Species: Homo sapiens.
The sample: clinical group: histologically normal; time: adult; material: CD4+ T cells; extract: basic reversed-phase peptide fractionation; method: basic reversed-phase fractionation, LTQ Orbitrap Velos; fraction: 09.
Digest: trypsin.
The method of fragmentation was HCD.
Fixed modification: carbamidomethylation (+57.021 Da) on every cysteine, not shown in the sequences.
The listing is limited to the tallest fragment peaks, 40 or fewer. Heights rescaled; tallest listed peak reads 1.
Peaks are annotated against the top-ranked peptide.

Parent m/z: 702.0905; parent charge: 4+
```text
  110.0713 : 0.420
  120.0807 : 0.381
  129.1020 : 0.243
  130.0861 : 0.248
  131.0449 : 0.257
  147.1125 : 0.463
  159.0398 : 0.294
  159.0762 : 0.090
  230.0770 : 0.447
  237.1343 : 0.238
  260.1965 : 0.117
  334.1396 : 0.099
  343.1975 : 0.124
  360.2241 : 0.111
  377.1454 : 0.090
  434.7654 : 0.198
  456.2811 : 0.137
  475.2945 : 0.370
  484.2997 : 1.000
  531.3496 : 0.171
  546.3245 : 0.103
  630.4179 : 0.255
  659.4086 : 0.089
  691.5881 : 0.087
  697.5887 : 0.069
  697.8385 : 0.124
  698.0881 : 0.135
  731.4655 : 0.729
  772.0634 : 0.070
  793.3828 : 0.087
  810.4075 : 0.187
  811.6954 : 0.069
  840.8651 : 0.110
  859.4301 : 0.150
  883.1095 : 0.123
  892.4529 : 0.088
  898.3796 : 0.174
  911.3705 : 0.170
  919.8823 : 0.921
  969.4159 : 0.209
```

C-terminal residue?
Lysine (K)

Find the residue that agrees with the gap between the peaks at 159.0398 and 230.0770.
Gap 71.0372: alanine (A), residue mass 71.0371.

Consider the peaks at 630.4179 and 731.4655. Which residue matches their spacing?
Gap of 101.0476 observed, consistent with residue mass 101.0477 for threonine (T).

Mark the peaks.
147.1125 [y1 +K]; 260.1965 [y2 +L]; 531.3496 [y5 +ASL]; 630.4179 [y6 +V]; 731.4655 [y7 +T]; 434.7654 [y8²⁺ +H]; 484.2997 [y9²⁺ +V]; 772.0634 [y21³⁺]; 810.4075 [y22³⁺ +D]; 859.4301 [y23³⁺ +F]; 883.1095 [y24³⁺ +A]; 159.0398 [b1 +[Carbamyl]-D]; 230.0770 [b2 +A]; 377.1454 [b3 +F]; 919.8823 [b16²⁺]; 969.4159 [b17²⁺ +V]; 811.6954 [b22³⁺]; 129.1020 [y1-H2O]; 130.0861 [y1-NH3]; 475.2945 [y9-H2O²⁺]; 911.3705 [b16-NH3²⁺]; 131.0449 [a1]; 697.5887 [precursor-H2O⁴⁺]; 697.8385 [precursor-NH3⁴⁺]; 159.0762 [AS internal]; 237.1343 [VH internal]; 334.1396 [AFD internal]; 110.0713 [imm. H]; 120.0807 [imm. F]; 698.0881 [precursor-NH3⁴⁺ 13C]

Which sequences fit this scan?
[Carbamyl]-DAFDAGERPSFDRDTDVHTVASLLK
How sure: almost certain